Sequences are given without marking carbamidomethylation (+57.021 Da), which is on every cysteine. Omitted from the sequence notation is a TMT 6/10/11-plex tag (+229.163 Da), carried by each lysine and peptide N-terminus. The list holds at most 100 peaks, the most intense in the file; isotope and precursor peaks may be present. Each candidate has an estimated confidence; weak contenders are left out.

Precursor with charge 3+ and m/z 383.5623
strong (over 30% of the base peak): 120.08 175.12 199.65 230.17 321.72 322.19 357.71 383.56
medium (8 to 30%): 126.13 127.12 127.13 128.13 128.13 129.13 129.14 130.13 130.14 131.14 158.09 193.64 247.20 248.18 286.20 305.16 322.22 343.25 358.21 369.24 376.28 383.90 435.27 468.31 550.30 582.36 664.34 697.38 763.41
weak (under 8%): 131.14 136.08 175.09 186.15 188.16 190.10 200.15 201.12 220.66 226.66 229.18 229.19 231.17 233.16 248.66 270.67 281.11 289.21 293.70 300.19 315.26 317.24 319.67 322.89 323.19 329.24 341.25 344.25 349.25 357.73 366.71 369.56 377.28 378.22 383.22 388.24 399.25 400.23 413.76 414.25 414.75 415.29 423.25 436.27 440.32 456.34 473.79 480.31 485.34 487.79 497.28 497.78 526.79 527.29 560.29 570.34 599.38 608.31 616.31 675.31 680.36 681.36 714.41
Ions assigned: y1 +R 175.12, y2 +F 322.19, y3 +L 435.27, y4 +D 550.30, y5 +N 664.34, y6 +V 763.41, b1²⁺ +R 193.64, b2 +V 485.34, b3 +N 599.38, b3²⁺ 300.19, b4 +D 714.41, b4²⁺ 357.71, b5²⁺ +L 414.25, b6²⁺ +F 487.79, y1-NH3 158.09, y2-NH3 305.16, b2-NH3 468.31, b3-NH3 582.36, b4-NH3 697.38, parent³⁺ 383.56, F immonium 120.08, intact tag 230.17, tag reporter 126.13, tag reporter 127.12, tag reporter 127.13, tag reporter 128.13, tag reporter 128.13, tag reporter 129.13, tag reporter 129.14, tag reporter 130.13, tag reporter 130.14, tag reporter 131.14, tag reporter 131.14, intact tag isotope 231.17, y2 isotope 323.19, b4²⁺ isotope 358.21, parent³⁺ isotope 383.90, b5²⁺ isotope 414.75, y3 isotope 436.27
Sequence: RVNDLFR - confident, 99%
Mods: only the fixed ones | Formula: C48[13C]4H86N15[15N]O13 | Calculated mass: 1147.6665 Da | Error: -1.2 ppm | Share of listed intensity explained: 69% | Cleavages seen: 6 of 6 | From protein: Uridine-cytidine kinase-like 1 (UCKL1, Q9NWZ5) | Protein positions: 511-517 | Order taken from the database: none

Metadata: This sample is of Homo sapiens origin. Cryo-pulverized tissue lysed in 8 M urea, reduced, alkylated, LysC/trypsin digested, TMT 10-plex labelled, high-pH reversed-phase fractionated (24 fractions), nanoLC C18 50 cm, 180 min gradient, Q Exactive DDA HCD. The sample: material: lung tissue; clinical group: never-smoker lung adenocarcinoma without EGFR or ALK alteration; extract: tryptic peptides, high-pH reversed-phase fraction, global proteome; fraction: 10. Proteins were cut into peptides with trypsin. Note that the data were acquired on Q Exactive with HCD fragmentation.